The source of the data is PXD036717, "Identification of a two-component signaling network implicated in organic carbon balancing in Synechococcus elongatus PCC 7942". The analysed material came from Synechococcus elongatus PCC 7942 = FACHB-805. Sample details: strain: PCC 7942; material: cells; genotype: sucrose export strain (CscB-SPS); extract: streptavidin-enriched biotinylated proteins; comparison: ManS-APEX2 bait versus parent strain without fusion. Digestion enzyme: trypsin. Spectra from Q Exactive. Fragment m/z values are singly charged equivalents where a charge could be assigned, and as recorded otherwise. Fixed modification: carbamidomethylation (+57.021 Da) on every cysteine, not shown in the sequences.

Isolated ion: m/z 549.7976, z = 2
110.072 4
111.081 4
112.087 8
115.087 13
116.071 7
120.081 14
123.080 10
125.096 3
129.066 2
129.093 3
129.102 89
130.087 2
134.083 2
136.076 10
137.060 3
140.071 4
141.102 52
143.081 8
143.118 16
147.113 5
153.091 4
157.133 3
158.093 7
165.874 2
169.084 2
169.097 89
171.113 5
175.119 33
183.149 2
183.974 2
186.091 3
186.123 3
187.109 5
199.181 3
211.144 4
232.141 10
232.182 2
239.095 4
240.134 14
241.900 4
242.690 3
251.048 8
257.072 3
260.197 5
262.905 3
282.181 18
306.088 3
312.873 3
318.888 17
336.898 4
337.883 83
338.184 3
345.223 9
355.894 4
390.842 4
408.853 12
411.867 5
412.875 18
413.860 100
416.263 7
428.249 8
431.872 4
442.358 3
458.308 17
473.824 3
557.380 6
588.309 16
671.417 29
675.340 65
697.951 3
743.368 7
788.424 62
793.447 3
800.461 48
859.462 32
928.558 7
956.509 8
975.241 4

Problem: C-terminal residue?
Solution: Residue: arginine (R).

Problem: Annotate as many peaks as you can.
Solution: 175.119 -> y1+ +R; 416.263 -> y3+ +QI; 588.309 -> y5+ +GD; 675.340 -> y6+ +S; 788.424 -> y7+ +L; 859.462 -> y8+ +A; 956.509 -> y9+ +P; 143.081 -> b2+ +AA; 240.134 -> b3+ +P; 158.093 -> y1-NH3+; 115.087 -> a2+; 282.181 -> int PAL; 112.087 -> imm. R-NH3

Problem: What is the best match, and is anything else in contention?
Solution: AAPALSGDQIR
Reliability: 0.99